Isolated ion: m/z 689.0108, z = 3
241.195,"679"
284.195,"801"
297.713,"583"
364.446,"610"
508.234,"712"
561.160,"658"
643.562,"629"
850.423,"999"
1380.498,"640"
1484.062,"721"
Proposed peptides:
* TEEKQQLTAWDKVMMAR, 0.60
Matched peaks:
241.195,"679" unassigned
284.195,"801" unassigned
297.713,"583" unassigned
364.446,"610" unassigned
508.234,"712" y4
561.160,"658" unassigned
643.562,"629" unassigned
850.423,"999" y7
1380.498,"640" unassigned
1484.062,"721" unassigned

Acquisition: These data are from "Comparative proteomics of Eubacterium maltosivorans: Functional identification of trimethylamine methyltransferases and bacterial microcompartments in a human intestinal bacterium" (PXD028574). Species: Eubacterium maltosivorans. Enzyme used for proteolysis: trypsin. Peptides were fragmented with HCD and the spectra were recorded on Orbitrap Exploris 480.